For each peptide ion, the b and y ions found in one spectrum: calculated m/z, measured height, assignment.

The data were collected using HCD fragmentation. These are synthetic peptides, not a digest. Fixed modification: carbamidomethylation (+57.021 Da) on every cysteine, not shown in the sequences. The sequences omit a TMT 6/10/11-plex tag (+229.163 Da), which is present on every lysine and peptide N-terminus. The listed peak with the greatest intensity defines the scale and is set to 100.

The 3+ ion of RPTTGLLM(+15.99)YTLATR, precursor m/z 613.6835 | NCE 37
175.119	76	y1
193.639	8	b1 2+
276.167	9	y2
292.690	4	b3 2+
343.213	2	b4 2+
347.204	27	y3
362.703	2	y6 2+
371.724	25	b5 2+
386.271	9	b1
428.266	61	b6 2+
436.221	2	y7 2+
460.288	41	y4
484.808	89	b7 2+
492.763	2	y8 2+
558.326	42	b8 2+
561.336	67	y5
639.858	13	b9 2+
690.381	22	b10 2+
724.399	100	y6
742.441	15	b5
746.923	11	b11 2+
782.442	9	b12 2+
832.966	11	b13 2+
855.525	40	b6
871.434	22	y7
968.609	21	b7
984.518	7	y8
1115.644	5	b8

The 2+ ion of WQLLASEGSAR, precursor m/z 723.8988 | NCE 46
175.119	100	y1
246.156	12	y2
333.188	4	y3
390.210	42	y4
416.250	46	b1
544.308	85	b2
606.284	7	y6
657.392	54	b3
677.321	11	y7
770.476	26	b4
790.405	12	y8
841.513	13	b5
903.489	10	y9
928.545	4	b6
1031.548	7	y10
1057.588	1	b7

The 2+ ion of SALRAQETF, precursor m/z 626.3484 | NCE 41
166.086	56	y1
267.134	44	y2
317.202	37	b1
329.216	46	b4 2+
364.734	15	b5 2+
388.239	85	b2
428.764	22	b6 2+
493.285	56	b7 2+
501.323	100	b3
543.809	29	b8 2+
657.424	5	b4
728.462	34	b5
751.373	12	y6
856.520	7	b6
864.457	17	y7
935.495	32	y8
985.563	7	b7

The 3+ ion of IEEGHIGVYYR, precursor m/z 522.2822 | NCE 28
175.119	14	y1
338.182	2	y2
343.254	2	b1
385.713	3	y6 2+
398.214	100	b5 2+
454.243	6	y7 2+
454.756	17	b6 2+
472.297	5	b2
482.754	12	y8 2+
483.266	20	b7 2+
501.246	9	y3
532.801	6	b8 2+
547.275	3	y9 2+
600.314	10	y4
601.339	12	b3
614.332	4	b9 2+
657.336	85	y5
658.361	54	b4
695.864	1	b10 2+
770.420	29	y6
795.420	16	b5

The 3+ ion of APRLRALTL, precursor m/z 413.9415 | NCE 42
132.102	57	y1
233.150	28	y2
277.684	49	b3 2+
301.207	100	b1
334.226	11	b4 2+
346.234	4	y3
398.260	3	b2
412.277	10	b5 2+
417.271	8	y4
447.795	7	b6 2+
470.309	6	y8 2+
504.337	1	b7 2+
573.372	7	y5
667.445	7	b4
686.456	4	y6

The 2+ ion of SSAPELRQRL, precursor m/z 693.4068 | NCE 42
288.203	20	y2
317.202	52	b1
343.227	4	y5 2+
404.234	63	b2
416.262	30	y3
456.275	6	y7 2+
475.271	100	b3
485.780	31	b7 2+
491.793	4	y8 2+
535.309	6	y9 2+
549.809	11	b8 2+
572.363	13	y4
627.859	63	b9 2+
701.367	94	b5
814.451	22	b6
911.542	11	y7
970.552	6	b7
982.579	6	y8
1069.611	7	y9

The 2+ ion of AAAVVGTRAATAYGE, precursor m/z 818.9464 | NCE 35
148.060	10	y1
205.082	18	y2
301.207	100	b1
368.145	17	y3
372.244	75	b2
439.182	4	y4
443.282	97	b3
478.298	38	b8 2+
513.817	10	b9 2+
540.230	4	y5
542.350	98	b4
549.335	11	b10 2+
599.859	25	b11 2+
635.377	42	b12 2+
641.418	72	b5
698.440	21	b6
716.909	56	b13 2+
745.420	36	b14 2+
799.488	13	b7
838.405	7	y8
996.474	39	y10
1095.543	45	y11
1194.611	32	y12
1265.648	39	y13
1336.686	51	y14

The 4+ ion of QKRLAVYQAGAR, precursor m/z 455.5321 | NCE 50
175.119	100	y1
246.156	9	y2
291.201	27	b3 3+
303.178	37	y3
328.895	5	b4 3+
352.574	11	b5 3+
358.247	39	b2 2+
374.215	59	y4
385.597	9	b6 3+
436.298	16	b3 2+
439.952	6	b7 3+
482.638	3	b8 3+
492.840	10	b4 2+
502.273	18	y5
528.358	19	b5 2+
577.892	8	b6 2+
659.424	4	b7 2+
665.337	16	y6
715.487	2	b2
764.405	5	y7
835.442	6	y8
871.588	2	b3
948.526	5	y9

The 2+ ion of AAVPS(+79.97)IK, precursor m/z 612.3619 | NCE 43
301.207	42	b1
372.244	100	b2
376.276	33	y1
471.313	50	b3
489.360	11	y2
568.366	2	b4

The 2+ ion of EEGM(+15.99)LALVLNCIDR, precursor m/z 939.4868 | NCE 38
175.119	100	y1
290.146	6	y2
359.213	47	b1
403.230	4	y3
488.255	31	b2
545.277	18	b3
563.261	6	y4
677.304	7	y5
692.312	6	b4
790.388	10	y6
805.396	4	b5
876.433	8	b6
889.456	9	y7
989.518	5	b7
1002.540	6	y8
1073.577	11	y9
1088.586	3	b8
1186.661	6	y10

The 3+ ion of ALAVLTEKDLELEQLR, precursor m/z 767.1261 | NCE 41
175.119	71	y1
288.203	11	y2
301.207	95	b1
414.291	67	b2
416.262	35	y3
485.328	100	b3
545.304	9	y4
584.397	73	b4
642.918	9	b8 2+
658.388	32	y5
686.904	13	y9 2+
697.481	28	b5
700.432	48	b9 2+
751.425	5	y10 2+
756.974	12	b10 2+
787.431	9	y6
798.529	9	b6
801.949	8	y11 2+
821.495	35	b11 2+
858.491	10	y12 2+
878.037	9	b12 2+
900.515	51	y7
908.025	6	y13 2+
927.571	6	b7
942.558	11	b13 2+
943.543	11	y14 2+
1000.085	7	y15 2+
1006.588	4	b14 2+
1015.542	13	y8
1063.130	6	b15 2+
1372.800	4	y9
1501.842	3	y10
1602.890	5	y11
1715.974	4	y12
1815.042	1	y13

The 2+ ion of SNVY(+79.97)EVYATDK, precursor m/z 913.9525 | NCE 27
317.202	18	b1
376.276	100	y1
431.245	20	b2
491.303	14	y2
530.314	16	b3
592.350	18	y3
663.387	19	y4
773.343	6	b4
826.451	23	y5
902.386	12	b5
925.519	11	y6
1001.454	21	b6
1054.562	6	y7
1164.518	9	b7
1235.555	7	b8
1297.591	8	y8
1396.660	5	y9
1451.629	23	b10
1510.703	4	y10